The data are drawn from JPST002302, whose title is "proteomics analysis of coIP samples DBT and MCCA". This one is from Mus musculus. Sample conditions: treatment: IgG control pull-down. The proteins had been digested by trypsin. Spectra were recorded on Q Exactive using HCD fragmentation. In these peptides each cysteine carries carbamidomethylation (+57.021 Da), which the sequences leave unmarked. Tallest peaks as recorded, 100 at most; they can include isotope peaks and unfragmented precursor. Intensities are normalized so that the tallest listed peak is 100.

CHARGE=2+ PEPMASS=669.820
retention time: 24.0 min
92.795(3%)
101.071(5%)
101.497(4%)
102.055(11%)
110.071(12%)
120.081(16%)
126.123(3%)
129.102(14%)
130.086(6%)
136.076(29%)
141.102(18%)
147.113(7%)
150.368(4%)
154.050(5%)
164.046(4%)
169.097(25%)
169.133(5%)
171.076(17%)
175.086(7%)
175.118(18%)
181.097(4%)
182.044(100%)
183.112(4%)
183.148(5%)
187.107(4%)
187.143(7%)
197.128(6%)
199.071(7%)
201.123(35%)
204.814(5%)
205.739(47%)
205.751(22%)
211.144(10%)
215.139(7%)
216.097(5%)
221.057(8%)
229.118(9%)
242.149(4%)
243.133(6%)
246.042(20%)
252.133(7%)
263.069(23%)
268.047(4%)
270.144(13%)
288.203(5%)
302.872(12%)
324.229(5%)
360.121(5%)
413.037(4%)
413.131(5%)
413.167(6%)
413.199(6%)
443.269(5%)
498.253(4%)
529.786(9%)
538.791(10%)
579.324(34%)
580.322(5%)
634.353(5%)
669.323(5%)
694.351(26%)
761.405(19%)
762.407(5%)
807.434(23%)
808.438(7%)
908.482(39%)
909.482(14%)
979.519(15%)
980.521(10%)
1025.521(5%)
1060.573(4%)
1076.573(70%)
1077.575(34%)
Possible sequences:
1) DM(ox)PATIDSVFAR (prob. 99%)
Modified residues: oxidation on M2 | Calculated monoisotopic mass: 1337.6286 Da | Matched intensity: 40% | Backbone bonds with an ion: 7 of 11 | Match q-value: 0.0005 | Protein: Nebulette (Nebl, Q0II04) | Residues: 104-115 | Organism: Mus musculus | Neutral mass: 1337.625 Da
Labelled peaks: 120.081 [imm F], 175.118 [y1+], 199.071 [b2-CH4SO+], 252.133 [int(PAT-H2O)], 263.069 [b2+], 270.144 [int(PAT)], 360.121 [b3+], 498.253 [int(PATID)], 529.786 [y10-H2O++], 538.791 [y10++], 579.324 [y5+], 580.322 [y5+ isotope], 694.351 [y6+], 807.434 [y7+], 808.438 [y7+ isotope], 908.482 [y8+], 909.482 [y8+ isotope], 979.519 [y9+], 980.521 [y9+ isotope], 1076.573 [y10+], 1077.575 [y10+ isotope]